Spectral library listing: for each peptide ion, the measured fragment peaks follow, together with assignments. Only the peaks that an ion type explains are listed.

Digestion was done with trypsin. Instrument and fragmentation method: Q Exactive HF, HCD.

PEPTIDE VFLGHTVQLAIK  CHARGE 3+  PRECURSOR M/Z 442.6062
BEGIN PEAKS
101.071 = 47 = immonium Q
110.072 = 475 = immonium H
120.081 = 999 = immonium F
129.103 = 240 = y1-H2O
130.087 = 205 = y1-NH3
147.113 = 332 = y1
167.093 = 58 = int GH-CO
173.129 = 40 = int TV-CO
195.088 = 125 = int GH
201.124 = 42 = int TV
219.149 = 440 = a2
233.165 = 144 = int FL-CO
247.144 = 87 = b2
260.197 = 114 = y2
261.160 = 37 = int FL
296.136 = 35 = int GHT
308.172 = 68 = int LGH
331.234 = 74 = y3
444.318 = 37 = y4
446.274 = 127 = y8-H2O++
455.279 = 145 = y8++
474.785 = 119 = y9-H2O++
483.790 = 118 = y9++
531.327 = 68 = y10-H2O++
540.332 = 110 = y10++
572.377 = 44 = y5
613.866 = 71 = y11++
637.343 = 77 = b6-H2O
671.445 = 82 = y6
772.492 = 180 = y7
966.573 = 61 = y9
END PEAKS
Reliability: very high

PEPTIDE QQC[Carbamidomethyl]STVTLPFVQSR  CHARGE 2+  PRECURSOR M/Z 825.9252
BEGIN PEAKS
101.072 = 399 = a1
120.081 = 755 = immonium F
133.043 = 365 = immonium C(cam)
158.093 = 129 = y1-NH3
173.129 = 183 = int TV-CO
175.119 = 860 = y1
187.145 = 194 = int TL-CO
197.129 = 160 = int TL-H2O
201.124 = 294 = int TV
215.140 = 211 = int TL
216.098 = 137 = int QS
239.114 = 432 = b2-H2O
240.098 = 453 = b2-NH3
257.125 = 370 = b2
262.151 = 140 = y2
390.210 = 184 = y3
400.129 = 666 = b3-NH3
733.400 = 999 = y6
816.912 = 412 = p-H2O++
846.485 = 206 = y7
947.532 = 621 = y8
1046.600 = 242 = y9
1147.650 = 135 = y10
1234.681 = 186 = y11
1394.711 = 210 = y12
END PEAKS
Reliability: very high

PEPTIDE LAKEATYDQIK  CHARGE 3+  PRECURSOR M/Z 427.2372
BEGIN PEAKS
101.071 = 123 = immonium Q
102.055 = 133 = immonium E
129.103 = 999 = y1-H2O
130.087 = 246 = y1-NH3
136.076 = 633 = immonium Y
147.113 = 250 = y1
157.134 = 200 = a2
185.129 = 91 = b2
213.124 = 114 = b4-NH3++
260.197 = 98 = y2
311.171 = 55 = int AKE-H2O
329.182 = 59 = int AKE
371.229 = 93 = y3-NH3
388.255 = 64 = y3
407.156 = 107 = int YDQ
503.283 = 219 = y4
666.346 = 178 = y5
838.428 = 87 = y7
967.472 = 125 = y8
END PEAKS
Reliability: very high

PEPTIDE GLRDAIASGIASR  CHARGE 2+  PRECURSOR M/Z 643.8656
BEGIN PEAKS
112.087 = 152 = immonium R-NH3
143.118 = 344 = a2
157.109 = 93 = y1-H2O
158.093 = 177 = y1-NH3
171.113 = 173 = b2
175.119 = 999 = y1
245.124 = 107 = y2-NH3
256.165 = 135 = int AIA
316.161 = 90 = y3-NH3
442.241 = 116 = b4
496.251 = 96 = b5-NH3
550.297 = 97 = y11-NH3++
590.327 = 109 = y6
634.857 = 247 = p-H2O++
661.362 = 255 = y7
774.447 = 127 = y8
841.453 = 188 = b9
845.484 = 184 = y9
954.537 = 101 = b10
960.511 = 214 = y10
1025.572 = 97 = b11
END PEAKS
Reliability: very high

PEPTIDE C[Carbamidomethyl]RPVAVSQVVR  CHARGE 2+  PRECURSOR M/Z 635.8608
BEGIN PEAKS
101.071 = 133 = immonium Q
112.087 = 83 = immonium R-NH3
133.043 = 76 = a1
157.108 = 52 = y1-H2O
158.093 = 106 = y1-NH3
169.134 = 69 = int PV-CO
175.119 = 762 = y1
187.108 = 50 = int VS
197.129 = 65 = int PV
216.098 = 71 = int SQ
257.161 = 93 = y2-NH3
300.113 = 599 = b2-NH3
317.139 = 508 = b2
342.187 = 60 = b6++
440.726 = 58 = b8-H2O++
477.791 = 78 = y9++
584.298 = 55 = b5
588.348 = 67 = y5
626.851 = 116 = p-H2O++
627.344 = 162 = p-NH3++
683.366 = 82 = b6
687.415 = 59 = y6
758.452 = 147 = y7
857.521 = 57 = y8
898.456 = 135 = b8
954.573 = 999 = y9
969.529 = 59 = a9
997.525 = 111 = b9
1068.597 = 96 = a10
1096.593 = 136 = b10
END PEAKS
Reliability: very high

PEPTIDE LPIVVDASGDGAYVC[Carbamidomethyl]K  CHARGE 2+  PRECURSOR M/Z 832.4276
BEGIN PEAKS
129.103 = 121 = y1-H2O
130.087 = 61 = y1-NH3
133.043 = 38 = immonium C(cam)
136.076 = 190 = immonium Y
147.113 = 94 = y1
159.077 = 24 = int AS
171.150 = 55 = int VV-CO
183.150 = 559 = a2
185.165 = 75 = int IV-CO
199.144 = 33 = int VV
211.144 = 999 = b2
213.160 = 83 = int IV
260.107 = 38 = int VC[Carbamidomethyl]
289.133 = 54 = y2-H2O
290.117 = 25 = y2-NH3
306.218 = 44 = b3-H2O
307.144 = 335 = y2
310.213 = 523 = int PIV
324.228 = 430 = b3
395.302 = 193 = a4
406.212 = 120 = y3
409.281 = 154 = int PIVV
423.297 = 308 = b4
494.370 = 66 = a5
522.366 = 55 = b5
569.275 = 114 = y4
697.334 = 160 = y6
775.880 = 27 = y15++
869.382 = 48 = y8
956.414 = 104 = y9
1027.451 = 135 = y10
1142.478 = 294 = y11
1241.547 = 184 = y12
1340.615 = 80 = y13
END PEAKS
Reliability: very high